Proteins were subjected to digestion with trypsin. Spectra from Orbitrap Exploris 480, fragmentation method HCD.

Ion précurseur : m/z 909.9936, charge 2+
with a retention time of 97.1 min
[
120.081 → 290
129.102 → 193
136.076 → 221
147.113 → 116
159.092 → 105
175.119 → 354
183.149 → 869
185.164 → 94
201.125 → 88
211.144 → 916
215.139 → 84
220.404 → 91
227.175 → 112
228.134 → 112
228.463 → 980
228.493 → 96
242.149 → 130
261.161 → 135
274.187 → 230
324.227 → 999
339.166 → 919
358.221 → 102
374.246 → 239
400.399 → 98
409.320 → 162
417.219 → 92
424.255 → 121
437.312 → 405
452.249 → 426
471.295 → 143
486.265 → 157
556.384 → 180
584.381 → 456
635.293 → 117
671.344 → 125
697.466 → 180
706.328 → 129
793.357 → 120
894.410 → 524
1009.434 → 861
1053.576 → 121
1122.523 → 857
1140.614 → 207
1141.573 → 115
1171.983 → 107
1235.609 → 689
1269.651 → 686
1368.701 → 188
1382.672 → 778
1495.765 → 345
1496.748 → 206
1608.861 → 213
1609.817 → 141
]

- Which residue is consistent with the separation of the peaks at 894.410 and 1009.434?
  That is a gap of 115.024, so it matches aspartate (D) (residue mass 115.027).

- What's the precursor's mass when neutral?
  In daltons, 1817.973, from (m/z − 1.00728) × 2.

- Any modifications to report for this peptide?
  No, none to report.

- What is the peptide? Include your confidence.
  1) PILLFLIDTSASMNQR (prob. 99%)

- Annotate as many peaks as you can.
  120.081 is imm(F); 175.119 is y1; 183.149 is a2; 211.144 is b2; 227.175 is int. IL; 261.161 is int. LF; 324.227 is b3; 374.246 is int. LLF; 409.320 is a4; 417.219 is y3; 437.312 is b4; 556.384 is a5; 584.381 is b5; 635.293 is y5; 697.466 is b6; 706.328 is y6; 793.357 is y7; 894.410 is y8; 1009.434 is y9; 1122.523 is y10; 1235.609 is y11; 1382.672 is y12; 1495.765 is y13; 1608.861 is y14

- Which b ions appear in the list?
  b2, b3, b4, b5 and b6.